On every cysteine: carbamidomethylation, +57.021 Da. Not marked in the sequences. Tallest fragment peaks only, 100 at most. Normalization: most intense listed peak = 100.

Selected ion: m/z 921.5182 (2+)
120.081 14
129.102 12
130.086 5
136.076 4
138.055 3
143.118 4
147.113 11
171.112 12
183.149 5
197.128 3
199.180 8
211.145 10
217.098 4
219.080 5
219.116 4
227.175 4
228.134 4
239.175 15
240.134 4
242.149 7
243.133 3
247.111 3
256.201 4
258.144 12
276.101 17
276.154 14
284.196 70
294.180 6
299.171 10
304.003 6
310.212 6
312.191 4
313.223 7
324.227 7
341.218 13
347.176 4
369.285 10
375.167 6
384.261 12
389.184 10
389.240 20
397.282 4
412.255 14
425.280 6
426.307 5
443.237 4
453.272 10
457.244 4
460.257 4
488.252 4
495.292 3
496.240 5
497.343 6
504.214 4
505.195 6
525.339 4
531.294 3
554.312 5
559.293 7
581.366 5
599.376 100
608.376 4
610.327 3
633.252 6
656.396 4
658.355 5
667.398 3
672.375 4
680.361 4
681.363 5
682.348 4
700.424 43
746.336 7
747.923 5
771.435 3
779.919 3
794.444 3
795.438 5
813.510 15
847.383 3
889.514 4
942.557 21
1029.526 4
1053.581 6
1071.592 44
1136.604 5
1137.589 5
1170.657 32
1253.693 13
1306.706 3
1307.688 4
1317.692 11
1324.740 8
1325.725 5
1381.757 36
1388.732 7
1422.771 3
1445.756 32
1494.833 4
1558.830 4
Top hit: LGIIGAM(ox)VEEITPLLEK (0.99)
PTMs: oxidation on M7; Chemical formula: C83H144N18O26S; Theoretical neutral mass: 1841.0220 Da; Share of listed intensity explained: 75%; Bonds covered: 14 of 16; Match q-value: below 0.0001; Neutral mass: 1841.022 Da
Peak assignments: 147.11 y(1), 276.15 y(2), 389.24 y(3), 599.38 y(5), 700.42 y(6), 813.51 y(7), 942.56 y(8), 1071.59 y(9), 1170.66 y(10), 1317.69 y(11), 1388.73 y(12), 1445.76 y(13), 1558.83 y(14), 779.92 y(14)(2+), 171.11 b(2), 284.20 b(3), 397.28 b(4), 525.34 b(6), 672.38 b(7), 771.44 b(8), 1029.53 b(10), 129.10 y(1)-18, 130.09 y(1)-17, 258.14 y(2)-18, 581.37 y(5)-18, 1053.58 y(9)-18, 1253.69 y(11)-64, 1324.74 y(12)-64, 1381.76 y(13)-64, 1494.83 y(14)-64, 747.92 y(14)-64(2+), 608.38 b(7)-64, 143.12 a(2), 256.20 a(3), 369.29 a(4), 497.34 a(6), 889.51 p-64(2+), 183.15 internal PL-28, 199.18 internal II-28, 211.15 internal PL, 219.08 internal AM(ox), 219.12 internal M(ox)V-28, 227.18 internal II, 242.15 internal IGA, 243.13 internal EI, 247.11 internal M(ox)V, 276.10 internal GAM(ox), 294.18 internal ITP-18, 312.19 internal ITP, 324.23 internal PLL, 341.22 internal GIIG, 375.17 internal GAM(ox)V, 389.18 internal IGAM(ox), 453.27 internal PLLE, 505.20 internal M(ox)VEE

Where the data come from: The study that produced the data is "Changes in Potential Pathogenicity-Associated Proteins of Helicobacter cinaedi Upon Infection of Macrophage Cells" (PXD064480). Sample species: Helicobacter cinaedi CCUG 18818 = ATCC BAA-847. The sample: strain: ATCC BAA-847. Proteins were cut into peptides with trypsin. The experiment used Q Exactive HF as its mass spectrometer.